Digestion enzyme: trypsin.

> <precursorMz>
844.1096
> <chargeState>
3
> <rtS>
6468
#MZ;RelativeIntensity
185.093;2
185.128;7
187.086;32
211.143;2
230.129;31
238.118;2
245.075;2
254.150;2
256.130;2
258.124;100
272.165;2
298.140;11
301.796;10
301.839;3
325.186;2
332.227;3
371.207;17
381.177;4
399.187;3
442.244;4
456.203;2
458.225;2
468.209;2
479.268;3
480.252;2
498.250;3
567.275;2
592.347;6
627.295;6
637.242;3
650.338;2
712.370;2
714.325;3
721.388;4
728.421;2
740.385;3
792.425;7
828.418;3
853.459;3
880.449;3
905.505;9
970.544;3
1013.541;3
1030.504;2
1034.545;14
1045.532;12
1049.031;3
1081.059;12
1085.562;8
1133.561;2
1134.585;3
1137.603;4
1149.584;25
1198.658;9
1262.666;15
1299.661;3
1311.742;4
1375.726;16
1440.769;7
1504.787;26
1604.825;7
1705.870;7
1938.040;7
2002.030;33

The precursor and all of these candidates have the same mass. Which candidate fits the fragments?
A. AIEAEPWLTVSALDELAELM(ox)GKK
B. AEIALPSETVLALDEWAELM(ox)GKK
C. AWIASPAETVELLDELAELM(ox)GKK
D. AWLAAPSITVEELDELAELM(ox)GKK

Choice C, AWIASPAETVELLDELAELM(ox)GKK.

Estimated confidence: 99%
Assigned peaks:
* 332.227 = y3
* 479.268 = y4
* 592.347 = y5
* 721.388 = y6
* 792.425 = y7
* 905.505 = y8
* 1034.545 = y9
* 1149.584 = y10
* 1262.666 = y11
* 1375.726 = y12
* 1504.787 = y13
* 2002.030 = y18
* 258.124 = b2
* 371.207 = b3
* 442.244 = b4
* 1198.658 = y11-CH4SO
* 1311.742 = y12-CH4SO
* 1938.040 = y18-CH4SO
* 230.129 = a2
* 185.093 = internal SP
* 185.128 = internal IA
* 238.118 = internal ASP-H2O
* 245.075 = internal DE
* 256.130 = internal ASP
* 298.140 = internal PAE
* 399.187 = internal PAET
* 498.250 = internal PAETV
* 627.295 = internal PAETVE